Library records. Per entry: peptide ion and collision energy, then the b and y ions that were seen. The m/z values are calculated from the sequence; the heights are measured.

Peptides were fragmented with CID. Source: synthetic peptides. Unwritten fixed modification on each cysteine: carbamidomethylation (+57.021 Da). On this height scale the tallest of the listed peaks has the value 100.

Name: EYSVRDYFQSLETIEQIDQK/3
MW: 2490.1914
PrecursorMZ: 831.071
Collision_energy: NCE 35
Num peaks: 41
275.171 12 y2
316.174 1 y5 2+
390.198 43 y3
457.206 2 b7 2+
479.214 2 b4
503.282 15 y4
530.740 2 b8 2+
552.283 2 y9 2+
608.825 3 y10 2+
631.341 23 y5
635.315 2 b5
638.286 4 b10 2+
652.341 2 y11 2+
694.828 18 b11 2+
716.370 5 y12 2+
750.342 19 b6
759.349 12 b12 2+
760.384 87 y6
789.904 2 y13 2+
809.873 14 b13 2+
866.415 10 b14 2+
871.436 3 y14 2+
873.468 16 y7
913.405 8 b7
930.936 38 b15 2+
974.515 25 y8
994.965 28 b16 2+
1007.000 1 y16 2+
1051.507 100 b17 2+
1060.473 3 b8
1100.050 5 y18 2+
1103.558 18 y9
1109.021 44 b18 2+
1181.582 4 y19 2+
1188.532 4 b9
1216.642 1 y10
1275.564 4 b10
1303.674 1 y11
1517.691 2 b12
1618.738 1 b13
1731.822 1 b14

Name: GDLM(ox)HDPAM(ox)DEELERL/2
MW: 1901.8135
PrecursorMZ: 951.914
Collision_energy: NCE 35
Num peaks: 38
286.140 1 b3
288.203 4 y2
417.246 4 y3
427.179 1 b8 2+
433.175 3 b4
500.697 1 b9 2+
530.330 7 y4
558.210 1 b10 2+
561.261 1 y9 2+
570.234 8 b5
609.787 1 y10 2+
659.372 7 y5
667.301 5 y11 2+
685.261 60 b6
687.253 2 b12 2+
735.830 27 y12 2+
743.795 1 b13 2+
782.314 2 b7
788.415 25 y6
808.316 1 b14 2+
809.348 10 y13 2+
853.351 8 b8
865.890 63 y14 2+
886.367 17 b15 2+
903.442 8 y7
923.403 15 y15 2+
1000.386 3 b9
1050.477 6 y8
1115.413 14 b10
1121.514 2 y9
1218.567 100 y10
1244.456 4 b11
1333.594 24 y11
1373.498 4 b12
1470.653 9 y12
1486.583 3 b13
1615.625 3 b14
1617.688 1 y13

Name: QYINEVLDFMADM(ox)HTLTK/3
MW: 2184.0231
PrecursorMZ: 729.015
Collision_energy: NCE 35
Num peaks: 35
248.160 1 y2
292.129 1 b2
300.179 1 y5 2+
361.245 2 y3
373.697 6 y6 2+
405.213 4 b3
431.210 3 y7 2+
462.292 6 y4
466.729 12 y8 2+
519.256 1 b4
532.249 5 y9 2+
599.351 6 y5
605.783 30 y10 2+
648.299 1 b5
663.297 23 y11 2+
719.839 90 y12 2+
746.387 2 y6
747.367 2 b6
769.373 78 y13 2+
833.894 41 y14 2+
861.413 9 y7
862.376 3 b14 2+
890.916 100 y15 2+
912.900 2 b15 2+
932.451 15 y8
947.458 55 y16 2+
975.478 3 b8
1019.966 1 b17 2+
1028.990 5 y17 2+
1063.491 6 y9
1122.547 1 b9
1210.559 2 y10
1253.587 1 b10
1325.586 1 y11
1438.671 1 y12

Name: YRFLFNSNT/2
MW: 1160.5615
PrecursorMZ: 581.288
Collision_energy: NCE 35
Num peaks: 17
234.108 12 y2
320.172 30 b2
321.140 13 y3
364.200 1 b5 2+
421.221 4 b6 2+
435.183 25 y4
464.737 8 b7 2+
467.240 15 b3
499.756 3 y8 2+
521.759 100 b8 2+
580.324 1 b4
695.336 4 y6
727.393 52 b5
841.436 41 b6
842.404 38 y7
928.468 30 b7
1042.510 12 b8

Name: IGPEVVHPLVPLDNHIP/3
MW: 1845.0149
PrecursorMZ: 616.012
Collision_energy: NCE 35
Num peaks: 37
229.155 2 y2
268.166 1 b3
298.145 1 y5 2+
366.214 1 y3
397.208 2 b4
403.214 19 y7 2+
415.232 1 b8 2+
452.748 2 y8 2+
471.774 13 b9 2+
480.257 6 y4
496.277 4 b5
509.290 1 y9 2+
521.308 100 b10 2+
557.816 12 y10 2+
569.835 6 b11 2+
595.283 11 y5
626.346 3 y11 2+
626.377 3 b12 2+
675.880 13 y12 2+
708.367 2 y6
725.414 6 y13 2+
732.404 7 b7
740.912 4 b14 2+
789.936 9 y14 2+
805.420 28 y7
809.441 32 b15 2+
829.457 1 b8
838.462 43 y15 2+
865.983 60 b16 2+
866.973 86 y16 2+
904.489 3 y8
942.541 3 b9
1041.609 14 b10
1114.625 3 y10
1251.684 1 y11
1251.746 1 b12
1366.773 1 b13

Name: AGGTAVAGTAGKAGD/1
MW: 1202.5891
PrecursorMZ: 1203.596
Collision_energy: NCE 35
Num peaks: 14
518.257 13 y6
528.278 2 b7
619.305 7 y7
676.326 26 y8
686.347 5 b9
747.363 38 y9
757.384 4 b10
814.405 10 b11
846.432 14 y10
917.469 5 y11
942.500 34 b12
1013.537 100 b13
1070.559 48 b14
1075.538 14 y13

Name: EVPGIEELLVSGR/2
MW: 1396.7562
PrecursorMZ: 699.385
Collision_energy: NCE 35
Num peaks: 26
229.118 1 b2
232.140 1 y2
319.172 3 y3
326.171 1 b3
383.193 1 b4
387.229 1 y7 2+
418.241 3 y4
496.277 1 b5
508.293 1 y9 2+
531.325 2 y5
585.330 100 y11 2+
625.319 1 b6
634.864 1 y12 2+
644.409 1 y6
754.362 1 b7
773.452 1 y7
867.446 1 b8
902.494 5 y8
980.530 2 b9
1015.578 1 y9
1072.600 1 y10
1079.598 2 b10
1166.630 1 b11
1169.652 5 y11
1223.652 1 b12
1268.721 1 y12

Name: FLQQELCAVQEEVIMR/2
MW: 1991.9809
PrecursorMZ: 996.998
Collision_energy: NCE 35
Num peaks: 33
306.159 8 y2
389.218 7 b3
419.243 26 y3
502.266 2 y8 2+
517.277 4 b4
518.312 17 y4
646.320 20 b5
647.354 22 y5
674.342 1 y11 2+
738.863 1 y12 2+
759.404 24 b6
776.397 42 y6
802.892 4 y13 2+
866.921 26 y14 2+
904.456 100 y7
919.434 21 b7
923.464 7 y15 2+
990.471 1 b8
1003.524 43 y8
1074.561 57 y9
1089.540 62 b9
1217.598 22 b10
1234.592 100 y10
1346.641 15 b11
1347.676 69 y11
1475.683 14 b12
1476.719 26 y12
1574.752 33 b13
1604.777 17 y13
1687.836 20 b14
1732.836 1 y14
1818.876 12 b15
1845.920 1 y15

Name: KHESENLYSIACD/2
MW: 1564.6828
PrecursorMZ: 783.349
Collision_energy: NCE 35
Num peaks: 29
266.161 2 b2
294.075 22 y2
363.164 1 b6 2+
365.113 21 y3
395.204 2 b3
419.706 1 b7 2+
478.197 6 y4
482.236 2 b4
501.238 1 b8 2+
544.754 3 b9 2+
565.229 17 y5
601.296 6 b10 2+
611.278 8 b5
636.815 23 b11 2+
716.830 100 b12 2+
719.301 2 y12 2+
725.321 10 b6
728.292 17 y6
838.405 20 b7
841.376 3 y7
955.419 2 y8
1001.469 48 b8
1084.462 1 y9
1088.501 14 b9
1171.494 3 y10
1201.585 56 b10
1272.622 44 b11
1300.536 3 y11
1437.595 1 y12

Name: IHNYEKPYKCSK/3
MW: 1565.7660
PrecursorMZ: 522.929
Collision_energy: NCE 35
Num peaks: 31
147.113 1 y1
183.100 2 b3 2+
197.591 1 y3 2+
234.145 13 y2
251.150 31 b2
264.632 1 b4 2+
329.153 2 b5 2+
343.171 2 y5 2+
365.193 6 b3
391.697 21 y6 2+
393.201 2 b6 2+
394.175 8 y3
455.744 37 y7 2+
520.266 1 y8 2+
523.259 1 b8 2+
528.257 3 b4
587.306 7 b9 2+
601.797 15 y9 2+
657.299 29 b5
658.819 100 y10 2+
667.322 10 b10 2+
685.334 6 y5
710.838 11 b11 2+
727.348 25 y11 2+
782.387 22 y6
785.394 6 b6
882.447 1 b7
910.482 1 y7
1039.524 1 y8
1173.605 1 b9
1202.587 1 y9

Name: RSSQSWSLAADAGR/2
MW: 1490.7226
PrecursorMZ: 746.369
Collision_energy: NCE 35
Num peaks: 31
244.140 1 b2
303.178 52 y3
331.172 1 b3
337.185 1 y7 2+
410.191 1 b7 2+
418.204 1 y4
459.231 2 b4
466.733 1 b8 2+
489.242 1 y5
502.251 1 b9 2+
517.257 1 y10 2+
537.770 1 b10 2+
546.263 3 b5
560.279 3 y6
595.283 2 b11 2+
668.318 1 y13 2+
673.363 4 y7
732.342 5 b6
760.395 1 y8
819.374 3 b7
932.458 9 b8
946.474 3 y9
1003.496 7 b9
1033.506 3 y10
1074.533 5 b10
1161.565 1 y11
1189.560 100 b11
1248.597 3 y12
1260.597 4 b12
1317.618 6 b13
1335.629 8 y13

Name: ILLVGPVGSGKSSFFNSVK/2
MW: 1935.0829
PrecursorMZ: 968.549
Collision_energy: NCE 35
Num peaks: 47
333.213 2 y3
340.259 15 b3
439.328 7 b4
447.256 4 y4
496.349 4 b5
511.324 1 b11 2+
522.280 1 y9 2+
593.402 4 b6
594.306 13 y11 2+
594.325 13 y5
598.356 1 b13 2+
622.817 6 y12 2+
672.351 2 y13 2+
692.471 9 b7
720.878 42 y14 2+
741.393 10 y6
745.424 2 b15 2+
749.388 100 y15 2+
749.492 100 b8
798.923 75 y16 2+
802.446 2 b16 2+
828.425 9 y7
836.524 6 b9
845.962 4 b17 2+
855.465 75 y17 2+
893.545 4 b10
895.496 5 b18 2+
912.007 6 y18 2+
915.457 26 y8
1021.640 3 b11
1043.552 7 y9
1100.573 19 y10
1108.672 3 b12
1187.605 13 y11
1195.704 3 b13
1244.627 35 y12
1342.773 4 b14
1343.695 7 y13
1440.748 36 y14
1489.841 3 b15
1497.770 52 y15
1596.838 6 y16
1603.884 3 b16
1690.916 1 b17
1709.922 2 y17
1789.985 2 b18
1823.006 1 y18

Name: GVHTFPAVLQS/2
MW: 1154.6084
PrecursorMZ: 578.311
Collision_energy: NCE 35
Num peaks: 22
234.108 7 y2
294.156 1 b3
320.166 1 b6 2+
347.193 12 y3
355.685 1 b7 2+
395.204 1 b4
405.219 4 b8 2+
446.261 2 y4
461.761 42 b9 2+
500.267 1 y9 2+
517.298 4 y5
525.790 100 b10 2+
542.272 7 b5
614.351 5 y6
639.325 1 b6
710.362 5 b7
761.419 1 y7
809.430 52 b8
862.467 1 y8
922.515 28 b9
999.526 1 y9
1050.573 1 b10